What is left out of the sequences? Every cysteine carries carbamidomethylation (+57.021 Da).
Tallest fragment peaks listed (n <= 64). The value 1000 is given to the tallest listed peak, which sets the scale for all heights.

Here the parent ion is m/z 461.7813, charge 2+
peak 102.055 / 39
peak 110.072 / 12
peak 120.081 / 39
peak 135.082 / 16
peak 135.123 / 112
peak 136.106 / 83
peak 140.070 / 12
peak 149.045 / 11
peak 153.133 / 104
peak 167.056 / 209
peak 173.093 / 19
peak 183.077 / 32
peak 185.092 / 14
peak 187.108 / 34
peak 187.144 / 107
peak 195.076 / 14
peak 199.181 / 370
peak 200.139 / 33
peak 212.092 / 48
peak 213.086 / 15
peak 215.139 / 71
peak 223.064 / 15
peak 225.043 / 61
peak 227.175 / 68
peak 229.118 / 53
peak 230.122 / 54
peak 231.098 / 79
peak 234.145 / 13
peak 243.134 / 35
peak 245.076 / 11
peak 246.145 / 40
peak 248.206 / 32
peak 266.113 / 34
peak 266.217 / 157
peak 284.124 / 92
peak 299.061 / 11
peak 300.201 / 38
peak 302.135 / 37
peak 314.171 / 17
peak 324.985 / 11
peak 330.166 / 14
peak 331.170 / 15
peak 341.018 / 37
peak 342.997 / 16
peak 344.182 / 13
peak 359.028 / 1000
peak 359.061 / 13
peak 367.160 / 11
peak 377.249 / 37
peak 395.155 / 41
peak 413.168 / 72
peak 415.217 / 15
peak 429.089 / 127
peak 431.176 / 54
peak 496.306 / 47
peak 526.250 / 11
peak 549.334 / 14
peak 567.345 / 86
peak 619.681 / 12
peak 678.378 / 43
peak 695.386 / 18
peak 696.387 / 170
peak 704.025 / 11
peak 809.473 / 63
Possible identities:
- LLEATELK[Label:13C(6)] (confident)
Mods: a heavy SILAC label on K8
Molecular formula: C35[13C]6H73N9O14
Mass error: +0.2 ppm
Protein: Spectrin alpha chain, non-erythrocytic 1 (Sptan1, P16546)
Position in protein: 663-670
Species: Mus musculus
Observed mass: 921.548 Da
Residues whose order the peaks leave open: T5-E6
Identified fragments: imm(E) = 102.055, y1-H2O = 135.123, y1-NH3 = 136.106, y1 = 153.133, a2 = 199.181, b2 = 227.175, y2-H2O = 248.206, y2 = 266.217, EAT-H2O internal = 284.124, EAT internal = 302.135, LEA internal = 314.171, TEL internal = 344.182, y3-H2O = 377.249, LEAT internal = 415.217, EATE internal = 431.176, y4 = 496.306, y5-H2O = 549.334, y5 = 567.345, y6-H2O = 678.378, y6 = 696.387, y7 = 809.473

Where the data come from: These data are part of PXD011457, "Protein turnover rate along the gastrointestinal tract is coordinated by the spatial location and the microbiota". The sample originates from Mus musculus. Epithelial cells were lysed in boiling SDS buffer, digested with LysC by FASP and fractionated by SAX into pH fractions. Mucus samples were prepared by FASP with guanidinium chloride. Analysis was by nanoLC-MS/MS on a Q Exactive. Sample details: treatment: germ-free. Ion dissociation was performed by HCD.